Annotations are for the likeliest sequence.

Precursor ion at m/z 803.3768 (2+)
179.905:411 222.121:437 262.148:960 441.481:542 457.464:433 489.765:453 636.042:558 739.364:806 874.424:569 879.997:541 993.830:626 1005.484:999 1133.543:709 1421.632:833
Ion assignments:
262.148,y(2)
1005.484,y(8)
1133.543,y(9)
1421.632,y(11)
Best candidate: AIC[Carbamidomethyl]QQMQEQNISR
Posterior probability: 0.90
Next best: -
Mods: carbamidomethylation on C3; Monoisotopic mass: 1604.7399 Da; Mass error: -0.5 ppm; Intensity explained: 39%; Bond coverage: 4 of 12; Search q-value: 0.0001; Source protein: DNA-directed RNA polymerases I, II, and III subunit RPABC1 (rpb-5, Q9N5K2); Protein's organism: Caenorhabditis elegans; Neutral mass: 1604.739 Da; Order taken from the database: A1-I2, C3-Q4, M6-I11, S12-R13

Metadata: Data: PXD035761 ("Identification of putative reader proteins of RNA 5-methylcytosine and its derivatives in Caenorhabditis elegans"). The sample comes from Caenorhabditis elegans. Experimental condition: material: whole worm lysate, RNA bait pulldown; time: gravid adult; medium: NGM plates with E. coli HB101. Digestion of the proteins employed trypsin. Instrument for these spectra: Q Exactive. These are deconvoluted peaks, so an ion of higher charge, the precursor included, can appear at its 1+ m/z.